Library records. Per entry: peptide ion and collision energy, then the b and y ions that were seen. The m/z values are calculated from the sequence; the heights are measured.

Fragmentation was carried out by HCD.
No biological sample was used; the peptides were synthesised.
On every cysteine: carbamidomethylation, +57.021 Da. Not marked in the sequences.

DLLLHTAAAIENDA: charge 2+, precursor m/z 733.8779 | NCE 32
205.082 18 y2
229.118 13 b2
319.125 15 y3
342.202 8 b3
418.237 11 b8(2+)
448.167 7 y4
453.756 5 b9(2+)
592.345 15 b5
693.393 20 b6
764.430 26 b7
835.467 53 b8
906.504 100 b9
1019.588 29 b10
1148.631 14 b11

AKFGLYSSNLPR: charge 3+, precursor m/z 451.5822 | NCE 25
136.589 3 y2(2+)
175.119 9 y1
193.132 4 y3(2+)
200.139 23 b2
250.153 3 y4(2+)
259.160 1 b5(2+)
272.172 86 y2
293.669 11 y5(2+)
337.185 13 y6(2+)
340.692 8 b6(2+)
347.208 2 b3
384.208 8 b7(2+)
385.256 51 y3
404.229 4 b4
418.717 12 y7(2+)
484.745 2 b9(2+)
499.299 100 y4
517.313 47 b5
541.287 1 b10(2+)
577.304 3 y10(2+)
586.331 95 y5
641.351 5 y11(2+)
673.363 92 y6
680.377 37 b6
767.409 12 b7
836.426 13 y7
854.441 4 b8
949.510 1 y8
968.484 10 b9
1006.532 1 y9
1081.568 1 b10

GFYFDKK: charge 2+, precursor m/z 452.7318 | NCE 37
147.113 34 y1
205.097 22 b2
269.155 1 y4(2+)
275.208 100 y2
350.687 4 y5(2+)
368.160 4 b3
390.235 41 y3
537.303 58 y4
700.366 51 y5